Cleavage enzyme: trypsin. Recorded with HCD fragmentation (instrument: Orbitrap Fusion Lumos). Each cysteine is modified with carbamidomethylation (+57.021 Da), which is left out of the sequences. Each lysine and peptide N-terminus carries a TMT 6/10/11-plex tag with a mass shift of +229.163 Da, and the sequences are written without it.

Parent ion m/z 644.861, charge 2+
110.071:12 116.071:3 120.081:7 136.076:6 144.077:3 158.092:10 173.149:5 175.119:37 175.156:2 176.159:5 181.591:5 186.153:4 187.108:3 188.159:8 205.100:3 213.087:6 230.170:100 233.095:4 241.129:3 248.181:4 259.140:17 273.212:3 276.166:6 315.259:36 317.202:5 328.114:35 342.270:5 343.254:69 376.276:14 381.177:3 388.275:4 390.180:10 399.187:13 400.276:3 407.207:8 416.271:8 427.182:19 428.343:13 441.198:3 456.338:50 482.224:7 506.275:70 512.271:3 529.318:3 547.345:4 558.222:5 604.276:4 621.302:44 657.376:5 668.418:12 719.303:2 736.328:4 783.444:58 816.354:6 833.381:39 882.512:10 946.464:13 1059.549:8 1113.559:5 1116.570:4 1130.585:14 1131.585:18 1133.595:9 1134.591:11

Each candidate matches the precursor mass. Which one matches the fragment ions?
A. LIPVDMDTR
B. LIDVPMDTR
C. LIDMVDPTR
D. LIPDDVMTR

LIPDDVMTR, listed as D. b and y ions matched: 7 for A, 6 for B, 6 for C and 13 for D.

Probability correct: 99%
What each peak is:
230.170 intact tag
506.275 y4+
343.254 b1+
783.444 b5+
456.338 b2+
621.302 y5+
833.381 y7+
175.119 y1+
315.259 a1+
328.114 int(PDD)
427.182 int(PDDV)
259.140 y2-NH3+
946.464 y8+
428.343 a2+
668.418 b4+
882.512 b6+
158.092 y1-NH3+
390.180 y3-NH3+
407.207 y3+
213.087 int(PD)
276.166 y2+
816.354 y7-NH3+
558.222 int(PDDVM)
233.095 int(MT)
736.328 y6+
604.276 y5-NH3+
205.100 int(MT-CO)
441.198 int(IPDD)
719.303 y6-NH3+